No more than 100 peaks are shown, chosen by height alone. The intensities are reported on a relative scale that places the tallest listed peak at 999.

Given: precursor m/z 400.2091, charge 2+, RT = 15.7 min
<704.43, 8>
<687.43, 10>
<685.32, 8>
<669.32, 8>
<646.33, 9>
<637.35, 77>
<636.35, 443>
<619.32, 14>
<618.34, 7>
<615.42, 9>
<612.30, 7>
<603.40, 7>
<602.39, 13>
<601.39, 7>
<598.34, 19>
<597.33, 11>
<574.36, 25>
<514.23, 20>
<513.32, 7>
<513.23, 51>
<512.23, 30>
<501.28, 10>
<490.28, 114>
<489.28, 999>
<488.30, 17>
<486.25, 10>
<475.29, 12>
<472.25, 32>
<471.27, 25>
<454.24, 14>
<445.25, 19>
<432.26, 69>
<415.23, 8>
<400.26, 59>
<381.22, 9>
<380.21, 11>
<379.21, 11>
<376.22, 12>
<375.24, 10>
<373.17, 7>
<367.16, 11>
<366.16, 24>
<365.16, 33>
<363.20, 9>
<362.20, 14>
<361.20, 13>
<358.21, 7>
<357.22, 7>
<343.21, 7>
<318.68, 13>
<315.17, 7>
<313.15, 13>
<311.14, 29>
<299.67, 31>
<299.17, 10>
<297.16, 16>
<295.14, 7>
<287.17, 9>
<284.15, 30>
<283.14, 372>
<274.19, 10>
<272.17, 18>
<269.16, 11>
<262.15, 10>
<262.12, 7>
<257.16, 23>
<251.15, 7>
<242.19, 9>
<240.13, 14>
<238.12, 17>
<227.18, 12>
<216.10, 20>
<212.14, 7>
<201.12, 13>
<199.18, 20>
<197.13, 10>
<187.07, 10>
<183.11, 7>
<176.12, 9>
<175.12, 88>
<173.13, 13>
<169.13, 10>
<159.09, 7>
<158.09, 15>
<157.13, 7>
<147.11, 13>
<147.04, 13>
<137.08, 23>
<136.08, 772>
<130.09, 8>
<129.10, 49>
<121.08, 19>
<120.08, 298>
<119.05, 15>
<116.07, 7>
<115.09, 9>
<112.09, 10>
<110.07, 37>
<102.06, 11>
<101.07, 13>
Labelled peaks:
R-NH3 immonium 112.09
F immonium 120.08
F immonium isotope 121.08
Y immonium 136.08
Y immonium isotope 137.08
y1-NH3 158.09
int. TV-CO 173.13
y1 175.12
int. TV-H2O 183.11
int. TV 201.12
int. GGT 216.10
y2-NH3 257.16
int. FGG 262.12
y2 274.19
a2 283.14
a2 isotope 284.15
b2 311.14
int. GGTV 315.17
y6++ 318.68
y3-H2O 357.22
y3-NH3 358.21
y3 375.24
y4-NH3 415.23
y4 432.26
y5-H2O 471.27
y5-NH3 472.25
y5 489.28
y5 isotope 490.28
y6-NH3 619.32
y6 636.35
y6 isotope 637.35
Best hit: YFGGTVR
Match probability: 0.99
Chemical formula: C37H54N10O10 | Monoisotopic mass: 798.4024 Da | Matched intensity: 78% | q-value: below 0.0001 | Species: Akkermansia muciniphila | Neutral mass: 798.404 Da

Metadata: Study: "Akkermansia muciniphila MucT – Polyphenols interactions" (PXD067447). The analysed material came from Akkermansia muciniphila ATCC BAA-835. Recorded for this sample: strain: MucT (ATCC BAA-835); material: cells; medium: basal medium; treatment: vehicle control; time: 12 h. Enzyme: trypsin. Acquired on Orbitrap Exploris 480 with HCD.